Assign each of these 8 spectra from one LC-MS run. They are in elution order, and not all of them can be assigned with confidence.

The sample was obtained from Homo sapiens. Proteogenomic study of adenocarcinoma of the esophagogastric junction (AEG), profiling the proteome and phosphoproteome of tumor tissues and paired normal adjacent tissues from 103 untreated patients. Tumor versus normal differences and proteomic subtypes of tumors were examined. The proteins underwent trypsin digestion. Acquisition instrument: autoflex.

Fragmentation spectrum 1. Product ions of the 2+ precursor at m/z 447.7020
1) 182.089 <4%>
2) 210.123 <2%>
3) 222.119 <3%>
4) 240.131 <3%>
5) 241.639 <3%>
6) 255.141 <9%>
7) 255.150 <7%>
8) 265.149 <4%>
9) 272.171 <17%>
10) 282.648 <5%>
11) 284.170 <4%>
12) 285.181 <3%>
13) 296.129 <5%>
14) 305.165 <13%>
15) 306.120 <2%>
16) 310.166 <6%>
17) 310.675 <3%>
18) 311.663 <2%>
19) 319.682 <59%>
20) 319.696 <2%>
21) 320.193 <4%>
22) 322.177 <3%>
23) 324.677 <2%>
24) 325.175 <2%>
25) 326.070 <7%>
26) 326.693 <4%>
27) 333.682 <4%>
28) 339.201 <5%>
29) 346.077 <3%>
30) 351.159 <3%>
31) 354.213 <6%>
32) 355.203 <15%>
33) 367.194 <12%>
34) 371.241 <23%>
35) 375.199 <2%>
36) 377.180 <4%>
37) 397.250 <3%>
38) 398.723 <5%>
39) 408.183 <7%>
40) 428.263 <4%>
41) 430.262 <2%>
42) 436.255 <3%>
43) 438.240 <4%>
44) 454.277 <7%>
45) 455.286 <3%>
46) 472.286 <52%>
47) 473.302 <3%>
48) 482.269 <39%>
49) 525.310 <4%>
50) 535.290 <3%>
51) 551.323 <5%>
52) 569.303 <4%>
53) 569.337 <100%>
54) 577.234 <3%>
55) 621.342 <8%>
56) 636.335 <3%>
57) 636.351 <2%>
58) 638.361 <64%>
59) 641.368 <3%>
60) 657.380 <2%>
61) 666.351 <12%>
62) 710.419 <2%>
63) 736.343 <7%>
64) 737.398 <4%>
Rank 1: SAS[Phospho]PTVPR
Conf.: 95%
Modifications: phosphorylation on S3
Share of listed intensity explained: 61%
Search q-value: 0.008
Source protein: Envoplakin (EVPL, Q92817)
Stretches of unproven order: S1-A2, P7-R8
Fragment matches:
569.337 y_5
638.361 y_6-H3PO4
319.682 y_6-H3PO4++
472.286 y_4
371.241 y_3
272.171 y_2
355.203 y_7-H3PO4++
255.141 y_2-NH3
454.277 y_4-H2O
736.343 y_6
326.070 b_3
354.213 y_3-NH3
551.323 y_5-H2O
398.723 prec-H3PO4++

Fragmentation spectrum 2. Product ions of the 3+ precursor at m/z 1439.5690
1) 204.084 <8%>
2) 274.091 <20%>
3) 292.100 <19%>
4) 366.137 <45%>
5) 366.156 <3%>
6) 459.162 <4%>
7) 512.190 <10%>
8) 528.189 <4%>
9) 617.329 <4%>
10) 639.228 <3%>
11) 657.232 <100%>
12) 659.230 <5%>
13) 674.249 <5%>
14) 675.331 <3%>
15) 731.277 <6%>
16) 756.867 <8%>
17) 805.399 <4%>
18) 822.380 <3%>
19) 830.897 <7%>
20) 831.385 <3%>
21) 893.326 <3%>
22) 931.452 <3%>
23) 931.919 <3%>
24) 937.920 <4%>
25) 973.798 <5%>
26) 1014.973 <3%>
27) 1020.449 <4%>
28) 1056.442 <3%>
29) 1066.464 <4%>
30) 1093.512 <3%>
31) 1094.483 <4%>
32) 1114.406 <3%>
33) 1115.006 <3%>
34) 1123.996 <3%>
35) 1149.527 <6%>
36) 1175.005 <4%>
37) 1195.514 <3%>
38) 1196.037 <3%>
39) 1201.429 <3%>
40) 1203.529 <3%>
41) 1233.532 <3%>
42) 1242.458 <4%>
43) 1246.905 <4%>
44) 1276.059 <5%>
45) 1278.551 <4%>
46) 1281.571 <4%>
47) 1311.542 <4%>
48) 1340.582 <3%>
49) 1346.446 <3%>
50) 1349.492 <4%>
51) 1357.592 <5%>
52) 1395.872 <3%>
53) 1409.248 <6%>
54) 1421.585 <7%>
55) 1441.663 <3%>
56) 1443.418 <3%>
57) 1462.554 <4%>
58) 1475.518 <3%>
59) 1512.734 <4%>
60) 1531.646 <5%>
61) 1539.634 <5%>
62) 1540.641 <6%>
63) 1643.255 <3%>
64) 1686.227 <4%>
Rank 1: unknown

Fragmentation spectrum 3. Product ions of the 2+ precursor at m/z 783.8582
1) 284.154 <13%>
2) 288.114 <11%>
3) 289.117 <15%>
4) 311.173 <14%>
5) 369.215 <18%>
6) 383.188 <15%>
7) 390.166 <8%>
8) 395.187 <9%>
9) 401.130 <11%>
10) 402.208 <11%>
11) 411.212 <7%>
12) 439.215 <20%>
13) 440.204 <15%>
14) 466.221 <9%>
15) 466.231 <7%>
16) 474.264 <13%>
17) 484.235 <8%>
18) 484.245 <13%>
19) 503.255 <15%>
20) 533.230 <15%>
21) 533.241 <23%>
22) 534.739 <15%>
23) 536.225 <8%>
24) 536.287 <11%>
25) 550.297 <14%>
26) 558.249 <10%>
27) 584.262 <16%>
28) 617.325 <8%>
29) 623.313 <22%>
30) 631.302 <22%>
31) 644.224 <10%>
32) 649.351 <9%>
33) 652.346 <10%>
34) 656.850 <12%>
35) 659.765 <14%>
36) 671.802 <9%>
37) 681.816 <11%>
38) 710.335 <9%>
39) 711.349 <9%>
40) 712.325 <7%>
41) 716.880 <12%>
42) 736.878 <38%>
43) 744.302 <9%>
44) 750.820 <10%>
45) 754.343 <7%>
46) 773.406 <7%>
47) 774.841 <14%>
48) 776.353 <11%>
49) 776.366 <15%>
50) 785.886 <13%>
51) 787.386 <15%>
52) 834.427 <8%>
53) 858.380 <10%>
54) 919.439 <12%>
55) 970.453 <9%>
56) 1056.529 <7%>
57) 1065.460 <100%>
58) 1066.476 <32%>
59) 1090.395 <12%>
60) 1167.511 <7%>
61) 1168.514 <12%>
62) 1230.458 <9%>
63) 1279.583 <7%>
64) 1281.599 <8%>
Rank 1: ADTLTPEEC[Carbamidomethyl]QQFK
Conf.: 65%
Fragment matches:
1065.460 y_8
533.241 y_8++
631.302 y_10-H2O++
383.188 b_4-H2O
550.297 y_4
774.841 prec-H2O++
484.245 b_5-H2O
288.114 b_3
681.816 y_11-H2O++
710.335 y_5
1279.583 y_10

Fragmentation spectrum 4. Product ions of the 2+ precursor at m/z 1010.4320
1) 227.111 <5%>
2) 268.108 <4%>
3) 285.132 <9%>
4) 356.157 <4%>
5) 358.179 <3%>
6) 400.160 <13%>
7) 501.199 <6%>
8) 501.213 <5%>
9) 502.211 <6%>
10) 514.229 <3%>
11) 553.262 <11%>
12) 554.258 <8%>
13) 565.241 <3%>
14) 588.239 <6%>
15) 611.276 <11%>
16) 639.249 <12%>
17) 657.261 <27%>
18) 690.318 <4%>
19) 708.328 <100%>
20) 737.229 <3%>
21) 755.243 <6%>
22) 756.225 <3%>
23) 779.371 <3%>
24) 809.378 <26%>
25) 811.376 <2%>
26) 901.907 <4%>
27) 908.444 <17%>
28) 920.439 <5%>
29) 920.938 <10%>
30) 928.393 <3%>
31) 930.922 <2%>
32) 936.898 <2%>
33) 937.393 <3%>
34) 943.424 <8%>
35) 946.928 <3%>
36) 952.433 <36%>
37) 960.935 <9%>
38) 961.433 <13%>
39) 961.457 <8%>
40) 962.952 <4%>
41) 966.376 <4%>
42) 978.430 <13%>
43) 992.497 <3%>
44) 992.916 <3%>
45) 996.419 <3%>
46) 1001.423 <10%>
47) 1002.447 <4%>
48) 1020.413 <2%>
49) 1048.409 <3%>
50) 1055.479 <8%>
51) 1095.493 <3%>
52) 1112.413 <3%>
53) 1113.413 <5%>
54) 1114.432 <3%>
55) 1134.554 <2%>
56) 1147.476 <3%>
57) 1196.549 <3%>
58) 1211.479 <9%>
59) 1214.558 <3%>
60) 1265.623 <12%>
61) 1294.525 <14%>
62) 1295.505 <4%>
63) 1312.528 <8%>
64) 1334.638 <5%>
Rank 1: none found

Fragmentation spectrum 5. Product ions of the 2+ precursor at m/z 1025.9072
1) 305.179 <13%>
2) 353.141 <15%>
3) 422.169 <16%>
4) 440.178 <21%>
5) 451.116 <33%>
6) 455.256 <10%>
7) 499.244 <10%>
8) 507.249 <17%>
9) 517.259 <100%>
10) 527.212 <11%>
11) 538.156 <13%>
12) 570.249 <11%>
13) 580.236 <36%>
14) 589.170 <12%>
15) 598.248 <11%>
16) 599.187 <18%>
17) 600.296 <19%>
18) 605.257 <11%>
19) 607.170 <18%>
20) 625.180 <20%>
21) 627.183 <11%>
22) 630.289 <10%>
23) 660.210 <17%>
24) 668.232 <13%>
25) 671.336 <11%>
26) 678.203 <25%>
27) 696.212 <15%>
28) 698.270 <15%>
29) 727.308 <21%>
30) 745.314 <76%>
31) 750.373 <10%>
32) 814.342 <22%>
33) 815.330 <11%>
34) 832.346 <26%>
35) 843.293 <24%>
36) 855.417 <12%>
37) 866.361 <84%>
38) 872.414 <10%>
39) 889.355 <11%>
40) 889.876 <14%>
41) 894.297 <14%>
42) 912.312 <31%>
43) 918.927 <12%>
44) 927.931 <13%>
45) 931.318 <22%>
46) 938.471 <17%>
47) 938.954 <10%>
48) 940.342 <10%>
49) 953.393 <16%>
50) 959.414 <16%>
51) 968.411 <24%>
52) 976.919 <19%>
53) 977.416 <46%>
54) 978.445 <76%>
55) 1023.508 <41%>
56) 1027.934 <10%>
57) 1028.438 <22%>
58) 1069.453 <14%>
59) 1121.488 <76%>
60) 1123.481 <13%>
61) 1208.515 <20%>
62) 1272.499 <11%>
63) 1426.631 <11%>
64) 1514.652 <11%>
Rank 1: not identified

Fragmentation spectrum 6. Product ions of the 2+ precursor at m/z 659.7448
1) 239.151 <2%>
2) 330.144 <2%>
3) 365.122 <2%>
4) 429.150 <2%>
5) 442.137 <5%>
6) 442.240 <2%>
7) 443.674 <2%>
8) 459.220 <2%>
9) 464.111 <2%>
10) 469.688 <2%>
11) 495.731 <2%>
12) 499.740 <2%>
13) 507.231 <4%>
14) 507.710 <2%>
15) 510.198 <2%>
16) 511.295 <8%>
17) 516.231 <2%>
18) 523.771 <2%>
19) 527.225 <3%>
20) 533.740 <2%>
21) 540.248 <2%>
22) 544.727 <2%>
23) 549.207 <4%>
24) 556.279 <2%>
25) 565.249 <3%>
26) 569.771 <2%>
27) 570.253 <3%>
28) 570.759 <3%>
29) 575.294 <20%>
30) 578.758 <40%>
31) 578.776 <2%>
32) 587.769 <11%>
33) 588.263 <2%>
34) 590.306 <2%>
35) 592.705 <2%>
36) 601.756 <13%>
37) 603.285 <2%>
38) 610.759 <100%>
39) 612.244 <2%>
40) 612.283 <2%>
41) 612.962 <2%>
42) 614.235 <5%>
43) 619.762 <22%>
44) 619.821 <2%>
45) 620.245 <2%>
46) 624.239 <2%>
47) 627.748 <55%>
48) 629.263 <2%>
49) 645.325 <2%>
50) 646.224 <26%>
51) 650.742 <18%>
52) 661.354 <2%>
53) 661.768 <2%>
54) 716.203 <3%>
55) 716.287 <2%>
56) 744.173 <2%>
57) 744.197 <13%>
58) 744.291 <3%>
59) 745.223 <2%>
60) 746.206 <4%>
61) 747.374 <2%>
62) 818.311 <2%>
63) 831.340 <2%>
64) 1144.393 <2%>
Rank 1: none found

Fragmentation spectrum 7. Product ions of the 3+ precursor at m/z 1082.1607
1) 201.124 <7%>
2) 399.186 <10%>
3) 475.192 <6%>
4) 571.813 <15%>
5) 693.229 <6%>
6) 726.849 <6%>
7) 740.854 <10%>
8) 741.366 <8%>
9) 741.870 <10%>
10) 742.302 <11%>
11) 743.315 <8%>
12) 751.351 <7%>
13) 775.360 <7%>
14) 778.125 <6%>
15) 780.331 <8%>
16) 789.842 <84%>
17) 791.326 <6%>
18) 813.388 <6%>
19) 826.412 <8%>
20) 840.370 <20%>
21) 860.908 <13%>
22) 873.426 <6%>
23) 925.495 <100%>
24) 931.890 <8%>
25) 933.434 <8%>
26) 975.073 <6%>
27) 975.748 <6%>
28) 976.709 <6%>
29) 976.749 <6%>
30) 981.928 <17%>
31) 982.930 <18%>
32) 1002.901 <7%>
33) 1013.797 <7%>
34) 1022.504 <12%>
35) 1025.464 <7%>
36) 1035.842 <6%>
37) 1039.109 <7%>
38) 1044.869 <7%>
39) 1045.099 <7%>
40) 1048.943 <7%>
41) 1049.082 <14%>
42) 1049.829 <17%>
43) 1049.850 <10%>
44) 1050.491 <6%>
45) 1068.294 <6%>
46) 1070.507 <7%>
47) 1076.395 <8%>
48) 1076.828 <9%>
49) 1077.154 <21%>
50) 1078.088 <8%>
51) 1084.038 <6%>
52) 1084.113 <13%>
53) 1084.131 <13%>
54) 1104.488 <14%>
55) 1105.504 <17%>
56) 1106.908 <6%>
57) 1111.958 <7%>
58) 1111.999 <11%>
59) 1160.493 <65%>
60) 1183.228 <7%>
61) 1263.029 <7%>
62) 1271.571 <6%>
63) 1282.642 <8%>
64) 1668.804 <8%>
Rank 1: unassigned

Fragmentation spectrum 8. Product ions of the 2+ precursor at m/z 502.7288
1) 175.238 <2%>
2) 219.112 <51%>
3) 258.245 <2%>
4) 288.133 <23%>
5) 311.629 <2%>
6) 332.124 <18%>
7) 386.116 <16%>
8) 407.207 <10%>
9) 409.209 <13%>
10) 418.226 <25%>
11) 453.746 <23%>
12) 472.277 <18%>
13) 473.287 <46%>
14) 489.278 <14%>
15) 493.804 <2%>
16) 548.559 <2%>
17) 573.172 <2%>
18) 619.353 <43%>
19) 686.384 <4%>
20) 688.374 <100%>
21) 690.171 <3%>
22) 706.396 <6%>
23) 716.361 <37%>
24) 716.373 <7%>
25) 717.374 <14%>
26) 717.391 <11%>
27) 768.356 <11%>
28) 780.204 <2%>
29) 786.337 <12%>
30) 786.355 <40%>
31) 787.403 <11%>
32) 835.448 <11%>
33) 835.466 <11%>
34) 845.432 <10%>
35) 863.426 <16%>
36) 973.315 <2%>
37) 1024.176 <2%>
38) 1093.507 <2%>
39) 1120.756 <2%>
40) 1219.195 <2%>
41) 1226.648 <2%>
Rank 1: AFS[Phospho]FSLPR
Conf.: 45%
Fragment matches:
688.374 y_6-H3PO4
219.112 b_2
619.353 y_5
786.355 y_6
418.226 y_7-H3PO4++
288.133 b_3-H3PO4
453.746 prec-H3PO4++
386.116 b_3
768.356 y_6-H2O
835.448 y_7-H3PO4